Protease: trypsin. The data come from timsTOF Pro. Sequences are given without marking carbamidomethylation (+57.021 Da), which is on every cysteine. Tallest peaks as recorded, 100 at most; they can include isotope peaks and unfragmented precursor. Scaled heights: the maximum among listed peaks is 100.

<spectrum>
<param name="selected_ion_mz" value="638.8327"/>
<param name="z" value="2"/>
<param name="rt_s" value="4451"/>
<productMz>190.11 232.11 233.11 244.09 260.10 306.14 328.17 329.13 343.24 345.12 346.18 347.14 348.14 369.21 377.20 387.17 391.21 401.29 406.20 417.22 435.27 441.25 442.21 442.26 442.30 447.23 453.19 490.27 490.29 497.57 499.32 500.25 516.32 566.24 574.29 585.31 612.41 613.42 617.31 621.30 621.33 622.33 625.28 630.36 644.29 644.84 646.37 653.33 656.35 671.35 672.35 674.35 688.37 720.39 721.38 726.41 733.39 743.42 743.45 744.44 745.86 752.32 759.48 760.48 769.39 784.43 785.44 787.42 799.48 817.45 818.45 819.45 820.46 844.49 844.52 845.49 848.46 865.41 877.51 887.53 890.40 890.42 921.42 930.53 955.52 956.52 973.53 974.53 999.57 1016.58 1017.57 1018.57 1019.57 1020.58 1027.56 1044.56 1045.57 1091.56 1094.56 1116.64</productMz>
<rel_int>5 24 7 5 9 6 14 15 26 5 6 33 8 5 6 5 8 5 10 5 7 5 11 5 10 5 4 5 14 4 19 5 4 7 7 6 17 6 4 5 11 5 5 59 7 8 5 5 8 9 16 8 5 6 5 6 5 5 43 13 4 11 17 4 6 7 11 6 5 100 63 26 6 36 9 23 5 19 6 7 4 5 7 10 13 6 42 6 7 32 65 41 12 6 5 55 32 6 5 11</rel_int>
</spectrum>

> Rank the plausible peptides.
CVSLPVMITEK
Chance of being right: 99%
Could also be: n/a

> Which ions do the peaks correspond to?
a2 = 232.11, a2 iso1 = 233.11, b2 = 260.10, internal-PVM = 328.17, b3-H2O = 329.13, b3 = 347.14, b3 iso1 = 348.14, y3 = 377.20, internal-LPVM = 441.25, b4-H2O = 442.21, y4 = 490.29, y5 = 621.33, y5 iso1 = 622.33, b6 = 656.35, internal-PVMITE = 671.35, y6 = 720.39, b7-H2O = 769.39, y7 = 817.45, y7 iso1 = 818.45, y8 = 930.53, y9-H2O = 999.57, y9 = 1017.57, y9 iso1 = 1018.57, y9 iso2 = 1019.57, y9 iso3 = 1020.58, y10 = 1116.64

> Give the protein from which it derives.
MD-2-related lipid-recognition domain-containing protein (BJG266_LOCUS29075, A0A814ZDL3, Adineta steineri), residues 146 to 156 (not unique: other genes encoding it, 6).